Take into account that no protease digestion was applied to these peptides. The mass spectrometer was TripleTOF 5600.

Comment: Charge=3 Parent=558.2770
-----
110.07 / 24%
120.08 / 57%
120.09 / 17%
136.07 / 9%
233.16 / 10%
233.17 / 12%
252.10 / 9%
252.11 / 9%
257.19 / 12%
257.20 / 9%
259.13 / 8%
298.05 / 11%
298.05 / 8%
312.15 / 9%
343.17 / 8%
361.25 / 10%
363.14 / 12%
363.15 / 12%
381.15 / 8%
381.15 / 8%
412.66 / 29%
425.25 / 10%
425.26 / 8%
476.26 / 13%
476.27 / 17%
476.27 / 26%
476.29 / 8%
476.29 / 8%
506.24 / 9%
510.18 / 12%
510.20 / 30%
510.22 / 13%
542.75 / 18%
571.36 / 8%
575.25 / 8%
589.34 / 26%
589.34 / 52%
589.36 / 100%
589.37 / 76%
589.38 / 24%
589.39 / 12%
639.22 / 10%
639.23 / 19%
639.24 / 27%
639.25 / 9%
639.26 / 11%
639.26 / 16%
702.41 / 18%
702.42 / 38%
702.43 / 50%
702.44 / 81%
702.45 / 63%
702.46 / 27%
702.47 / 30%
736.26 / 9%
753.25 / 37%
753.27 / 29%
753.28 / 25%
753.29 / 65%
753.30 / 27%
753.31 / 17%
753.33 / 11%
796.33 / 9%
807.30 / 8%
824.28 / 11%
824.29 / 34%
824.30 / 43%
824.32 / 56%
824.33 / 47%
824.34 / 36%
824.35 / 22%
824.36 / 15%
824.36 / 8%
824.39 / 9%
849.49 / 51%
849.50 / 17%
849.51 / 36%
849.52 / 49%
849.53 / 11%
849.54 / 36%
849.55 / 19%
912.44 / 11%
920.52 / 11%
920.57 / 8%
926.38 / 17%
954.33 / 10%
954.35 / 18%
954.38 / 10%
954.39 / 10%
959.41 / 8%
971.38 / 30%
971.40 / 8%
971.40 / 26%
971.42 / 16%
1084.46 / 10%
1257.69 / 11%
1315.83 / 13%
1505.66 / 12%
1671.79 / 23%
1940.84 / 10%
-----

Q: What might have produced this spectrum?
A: HNEEENAFILDTLK
ID confidence: firm

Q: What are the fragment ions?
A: 110.07 Imm-H, 120.08 Imm-F, 252.11 b2, 361.25 y3, 363.14 b3-H2O, 381.15 b3, 412.66 b7^2, 425.26 y7^2, 476.27 y4, 510.20 b4, 542.75 b9^2, 589.36 y5, 639.24 b5, 702.44 y6, 736.26 b6-NH3, 753.28 b6, 807.30 b7-NH3, 824.32 b7, 849.51 y7, 954.35 b8-NH3, 971.38 b8, 1084.46 b9

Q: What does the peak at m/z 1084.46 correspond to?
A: The signal at m/z 1084.46 corresponds to b9, namely the first 9 residues (HNEEENAFI), charge 1+.

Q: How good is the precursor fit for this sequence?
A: The computed m/z is 558.2774; the error is therefore -0.7 ppm.

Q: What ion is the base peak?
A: m/z 589.36 is y5: the last 5 residues (LDTLK), charge 1+.

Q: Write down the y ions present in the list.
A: y3, y4, y5, y6 and y7.